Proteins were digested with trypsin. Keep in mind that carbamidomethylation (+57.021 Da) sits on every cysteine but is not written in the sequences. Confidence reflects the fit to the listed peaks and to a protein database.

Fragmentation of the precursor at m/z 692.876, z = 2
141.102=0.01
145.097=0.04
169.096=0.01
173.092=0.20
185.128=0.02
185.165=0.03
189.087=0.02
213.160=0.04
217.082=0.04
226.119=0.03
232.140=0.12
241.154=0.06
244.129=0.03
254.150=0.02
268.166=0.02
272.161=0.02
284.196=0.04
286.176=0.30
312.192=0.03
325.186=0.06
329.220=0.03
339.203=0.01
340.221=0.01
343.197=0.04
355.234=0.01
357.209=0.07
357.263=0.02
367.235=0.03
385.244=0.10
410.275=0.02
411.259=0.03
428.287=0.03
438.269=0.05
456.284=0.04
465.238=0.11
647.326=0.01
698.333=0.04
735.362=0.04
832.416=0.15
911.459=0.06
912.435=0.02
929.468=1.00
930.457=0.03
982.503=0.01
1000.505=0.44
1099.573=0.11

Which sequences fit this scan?
TALVAPPSTSLDGR
Reliability: very high, 99%
Next best: none in contention

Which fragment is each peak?
141.10 = int. AP-CO, 145.10 = a(2), 169.10 = int. AP, 173.09 = b(2), 185.13 = int. AL, 185.17 = int. LV-CO, 189.09 = int. ST, 213.16 = int. LV, 232.14 = y(2), 268.17 = b(3)-H2O, 284.20 = int. ALV, 286.18 = b(3), 355.23 = int. ALVA, 367.24 = b(4)-H2O, 385.24 = b(4), 428.29 = a(5), 438.27 = b(5)-H2O, 456.28 = b(5), 465.24 = y(9)++, 735.36 = y(7), 832.42 = y(8), 911.46 = y(9)-H2O, 912.44 = y(9)-NH3, 929.47 = y(9), 982.50 = y(10)-H2O, 1000.51 = y(10), 1099.57 = y(11)

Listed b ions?
b2, b3, b4 and b5.

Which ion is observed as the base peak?
m/z 929.468 represents y(9), namely the last 9 residues (PPSTSLDGR), charge 1+.

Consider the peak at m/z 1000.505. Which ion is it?
What appears at m/z 1000.505 is y(10), namely the last 10 residues (APPSTSLDGR), charge 1+.

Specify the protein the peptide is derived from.
Phosphodiesterase (SMACR_01913, A0A8S8ZWZ8), residues 545 to 558.